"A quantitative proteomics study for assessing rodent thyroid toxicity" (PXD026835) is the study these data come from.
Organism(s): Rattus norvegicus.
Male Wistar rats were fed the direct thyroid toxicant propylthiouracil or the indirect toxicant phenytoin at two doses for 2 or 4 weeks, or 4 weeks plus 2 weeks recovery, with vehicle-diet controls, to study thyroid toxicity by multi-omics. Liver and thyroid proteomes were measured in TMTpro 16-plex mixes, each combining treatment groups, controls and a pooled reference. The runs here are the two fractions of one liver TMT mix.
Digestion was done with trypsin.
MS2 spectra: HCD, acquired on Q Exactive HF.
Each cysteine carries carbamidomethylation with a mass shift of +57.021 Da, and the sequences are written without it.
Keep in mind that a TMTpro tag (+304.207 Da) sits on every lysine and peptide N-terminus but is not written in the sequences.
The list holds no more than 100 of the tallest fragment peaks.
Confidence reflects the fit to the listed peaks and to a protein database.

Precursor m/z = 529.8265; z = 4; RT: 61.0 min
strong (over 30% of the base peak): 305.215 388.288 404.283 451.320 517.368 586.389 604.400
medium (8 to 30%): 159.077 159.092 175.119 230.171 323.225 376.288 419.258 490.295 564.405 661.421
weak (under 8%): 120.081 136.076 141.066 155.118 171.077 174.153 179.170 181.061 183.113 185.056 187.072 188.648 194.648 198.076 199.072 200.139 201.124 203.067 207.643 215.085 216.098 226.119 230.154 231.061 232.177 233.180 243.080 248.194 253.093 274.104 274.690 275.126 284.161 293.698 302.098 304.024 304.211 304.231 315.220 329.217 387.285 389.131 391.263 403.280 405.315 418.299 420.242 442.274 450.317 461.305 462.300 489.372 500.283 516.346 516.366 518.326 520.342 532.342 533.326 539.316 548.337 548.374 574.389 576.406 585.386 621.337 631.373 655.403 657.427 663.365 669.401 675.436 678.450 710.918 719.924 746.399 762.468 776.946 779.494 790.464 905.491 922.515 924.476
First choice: VLSADDKTNIK 0.99
Error: +2.3 ppm | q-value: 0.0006 | Order not shown by the fragments: none
Assigned peaks:
* 141.066 = int SA-H2O
* 159.077 = int SA
* 183.113 = int LS-H2O
* 187.072 = int AD
* 201.124 = int LS
* 203.067 = int DD-CO
* 216.098 = int TN
* 231.061 = int DD
* 274.104 = int SAD
* 302.098 = int ADD
* 305.215 = cleaved tag
* 376.288 = a(1)+
* 389.131 = int SADD
* 404.283 = b(1)+
* 451.320 = y(1)+
* 489.372 = a(2)+
* 517.368 = b(2)+
* 520.342 = int DK-CO
* 548.337 = int DK
* 564.405 = y(2)+
* 576.406 = a(3)+
* 586.389 = b(3)-H2O+
* 604.400 = b(3)+
* 655.403 = y(6)-NH3++
* 657.427 = b(4)-H2O+
* 661.421 = y(3)-NH3+
* 663.365 = int DDK
* 669.401 = b(7)++
* 675.436 = b(4)+
* 678.450 = y(3)+
* 710.918 = b(8)-H2O++
* 719.924 = b(8)++
* 762.468 = y(4)-NH3+
* 776.946 = b(9)++
* 779.494 = y(4)+
* 790.464 = b(5)+
* 905.491 = b(6)+